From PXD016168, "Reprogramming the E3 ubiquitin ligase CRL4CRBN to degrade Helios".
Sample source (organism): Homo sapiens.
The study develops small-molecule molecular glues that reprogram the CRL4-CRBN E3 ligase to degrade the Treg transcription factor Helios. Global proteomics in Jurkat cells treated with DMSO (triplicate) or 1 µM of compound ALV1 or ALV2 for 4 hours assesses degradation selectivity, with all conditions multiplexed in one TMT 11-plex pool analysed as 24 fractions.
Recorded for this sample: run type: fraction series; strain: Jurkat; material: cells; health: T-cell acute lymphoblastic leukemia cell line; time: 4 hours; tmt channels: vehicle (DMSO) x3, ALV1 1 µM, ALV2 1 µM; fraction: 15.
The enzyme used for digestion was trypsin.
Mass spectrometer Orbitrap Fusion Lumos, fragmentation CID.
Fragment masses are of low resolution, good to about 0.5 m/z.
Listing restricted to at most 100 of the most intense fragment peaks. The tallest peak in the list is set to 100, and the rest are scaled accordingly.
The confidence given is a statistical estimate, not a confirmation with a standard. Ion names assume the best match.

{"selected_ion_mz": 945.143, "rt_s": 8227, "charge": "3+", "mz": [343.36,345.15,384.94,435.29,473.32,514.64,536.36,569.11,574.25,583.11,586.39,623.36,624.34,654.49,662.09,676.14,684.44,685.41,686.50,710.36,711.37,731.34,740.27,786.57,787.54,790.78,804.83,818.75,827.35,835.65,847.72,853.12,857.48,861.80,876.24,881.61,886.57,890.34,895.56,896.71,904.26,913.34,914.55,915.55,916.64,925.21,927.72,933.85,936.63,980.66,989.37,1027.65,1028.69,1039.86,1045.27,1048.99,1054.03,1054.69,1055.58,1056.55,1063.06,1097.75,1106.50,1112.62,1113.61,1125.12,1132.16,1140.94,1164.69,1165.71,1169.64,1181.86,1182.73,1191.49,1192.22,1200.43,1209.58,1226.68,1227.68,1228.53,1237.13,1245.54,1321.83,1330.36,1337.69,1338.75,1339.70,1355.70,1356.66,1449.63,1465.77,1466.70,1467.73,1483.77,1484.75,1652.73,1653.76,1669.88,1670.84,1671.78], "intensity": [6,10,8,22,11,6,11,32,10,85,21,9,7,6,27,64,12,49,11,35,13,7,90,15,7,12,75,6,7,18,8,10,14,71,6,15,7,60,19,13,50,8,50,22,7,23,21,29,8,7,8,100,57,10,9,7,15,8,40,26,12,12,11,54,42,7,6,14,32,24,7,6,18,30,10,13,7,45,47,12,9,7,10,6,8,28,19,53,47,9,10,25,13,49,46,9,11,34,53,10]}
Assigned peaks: 435.29 (y3 +PYR), 536.36 (y4 +T), 623.36 (y5 +S), 710.36 (y6 +S), 857.48 (y7 +F), 1055.58 (y9 +PT), 1112.62 (y10 +G), 1226.68 (y11 +N), 1355.70 (y12 +E), 1483.77 (y13 +Q), 1669.88 (y14 +W), 835.65 (y14^2+), 904.26 (y15^2+ +H), 345.15 (b1 +[TMT6plex]-D), 473.32 (b2 +Q), 586.39 (b3 +L), 685.41 (b4 +V), 343.36 (b4^2+), 786.57 (b5 +T), 914.55 (b6 +Q), 1027.65 (b7 +L), 1164.69 (b8 +H), 583.11 (b8^2+), 676.14 (b9^2+ +W), 740.27 (b10^2+ +Q), 804.83 (b11^2+ +E), 861.80 (b12^2+ +N), 890.34 (b13^2+ +G), 989.37 (b15^2+ +PT), 1106.50 (b17^2+ +FS), 1200.43 (b19^2+ +ST), 1330.36 (b21^2+ +PY), 1209.58 (y11-NH3), 1337.69 (y12-H2O), 1465.77 (y13-H2O), 1466.70 (y13-NH3), 886.57 (a6), 686.50 (b4 iso1), 711.37 (y6 iso1), 787.54 (b5 iso1), 915.55 (b6 iso1), 1028.69 (b7 iso1), 1056.55 (y9 iso1), 1113.61 (y10 iso1), 1165.71 (b8 iso1), 1356.66 (y12 iso1), 1467.73 (y13-NH3 iso1), 1484.75 (y13 iso1)
Best match: [TMT6plex]-DQLVTQLHWQENGPTFSSTPYR
Conf.: 99%
Other possibilities: n/a
Chemical formula: C124[13C]4H190N33[15N]O39
Calculated monoisotopic mass: 2832.4034 Da
Share of listed intensity explained: 69%
Backbone bonds with an ion: 19 of 21
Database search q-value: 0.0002
Species: Homo sapiens
Order taken from the database: P14-T15, P20-Y21